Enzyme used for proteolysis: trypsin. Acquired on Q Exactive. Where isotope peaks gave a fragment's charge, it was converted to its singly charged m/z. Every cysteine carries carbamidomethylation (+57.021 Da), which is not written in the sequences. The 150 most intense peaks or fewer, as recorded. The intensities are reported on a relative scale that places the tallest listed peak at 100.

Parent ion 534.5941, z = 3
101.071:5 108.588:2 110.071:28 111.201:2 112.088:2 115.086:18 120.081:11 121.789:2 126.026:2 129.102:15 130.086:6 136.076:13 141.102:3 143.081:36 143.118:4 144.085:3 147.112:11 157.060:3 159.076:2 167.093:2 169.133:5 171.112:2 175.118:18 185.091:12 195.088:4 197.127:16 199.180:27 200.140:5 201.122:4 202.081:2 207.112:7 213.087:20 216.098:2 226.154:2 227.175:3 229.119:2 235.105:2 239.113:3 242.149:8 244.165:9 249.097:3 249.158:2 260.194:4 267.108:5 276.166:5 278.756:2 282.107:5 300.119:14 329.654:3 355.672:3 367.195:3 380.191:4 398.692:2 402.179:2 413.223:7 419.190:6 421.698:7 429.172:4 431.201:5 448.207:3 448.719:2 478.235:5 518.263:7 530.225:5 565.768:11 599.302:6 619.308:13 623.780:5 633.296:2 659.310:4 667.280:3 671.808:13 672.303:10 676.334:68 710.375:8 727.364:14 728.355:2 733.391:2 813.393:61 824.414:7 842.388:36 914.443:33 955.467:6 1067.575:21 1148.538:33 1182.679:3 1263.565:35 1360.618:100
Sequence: AAVPDSFTHGTSQQR
Reliability: 0.99
Elemental formula: C67H104N22O24
Calculated monoisotopic mass: 1600.7594 Da
Error: +0.7 ppm
Explained intensity: 67%
Bond coverage: 10 of 14
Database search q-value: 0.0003
Precursor neutral mass: 1600.760 Da
Matched peaks: y1 at 175.118, y4 at 518.263, y5 at 619.308, y6 at 676.334, y7 at 813.393, y8 at 914.443, y10 at 1148.538, y11 at 1263.565, y12 at 1360.618, b2 at 143.081, b3 at 242.149, y3-18 at 413.223, y6-17 at 659.310, y8-18^2+ at 448.719, y10-18^2+ at 565.768, y12-18^2+ at 671.808, a2 at 115.086, internal-AV-28 at 143.118, internal-GT at 159.076, internal-HG-28 at 167.093, internal-VP-28 at 169.133, internal-AV at 171.112, internal-PD-28 at 185.091, internal-HG at 195.088, internal-VP at 197.127, internal-SF-28 at 207.112, internal-PD at 213.087, internal-SQ at 216.098, internal-SF at 235.105, internal-TH at 239.113, internal-PDS-18 at 282.107, internal-PDS at 300.119, Q immonium at 101.071, H immonium at 110.071, R-17 immonium at 112.088, F immonium at 120.081, b2 iso1 at 144.085